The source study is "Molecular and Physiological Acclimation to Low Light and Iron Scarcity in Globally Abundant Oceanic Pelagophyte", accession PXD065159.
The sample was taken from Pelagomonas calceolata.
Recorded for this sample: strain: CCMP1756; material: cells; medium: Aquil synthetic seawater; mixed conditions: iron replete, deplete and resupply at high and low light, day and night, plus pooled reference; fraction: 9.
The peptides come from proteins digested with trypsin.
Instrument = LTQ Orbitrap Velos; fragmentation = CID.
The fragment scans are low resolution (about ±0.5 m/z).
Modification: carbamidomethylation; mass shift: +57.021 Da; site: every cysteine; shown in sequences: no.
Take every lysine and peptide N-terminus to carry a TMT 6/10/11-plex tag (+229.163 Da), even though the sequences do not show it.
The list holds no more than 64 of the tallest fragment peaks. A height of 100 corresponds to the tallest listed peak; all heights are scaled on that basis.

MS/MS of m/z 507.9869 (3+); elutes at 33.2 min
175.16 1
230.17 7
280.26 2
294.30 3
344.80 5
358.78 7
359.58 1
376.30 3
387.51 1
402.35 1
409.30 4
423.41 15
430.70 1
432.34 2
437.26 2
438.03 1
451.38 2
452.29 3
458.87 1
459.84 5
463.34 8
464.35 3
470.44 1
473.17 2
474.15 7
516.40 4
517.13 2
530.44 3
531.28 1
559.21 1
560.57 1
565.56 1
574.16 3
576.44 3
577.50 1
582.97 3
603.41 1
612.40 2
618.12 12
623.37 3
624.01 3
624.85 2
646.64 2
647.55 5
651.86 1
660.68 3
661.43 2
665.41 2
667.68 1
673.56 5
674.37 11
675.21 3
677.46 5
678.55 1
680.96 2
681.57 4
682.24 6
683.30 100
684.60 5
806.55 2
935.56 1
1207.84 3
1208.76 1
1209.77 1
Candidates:
#1 KEETLSK (confidence 0.99)
Molecular formula: C59[13C]12H123N12[15N]3O20
Precursor mass error: +0.4 ppm
Bonds covered: 6 of 6
Organism: Pelagomonas calceolata
Annotated peaks: 423.41: b3²⁺, 463.34: y2, 358.78: b2²⁺, 474.15: b4²⁺, 677.46: y4, 376.30: y1, 576.44: y3, 574.16: b6²⁺, 464.35: y2 isotope, 530.44: b5²⁺, 294.30: b1²⁺, 806.55: y5, 577.50: y3 isotope, 678.55: y4 isotope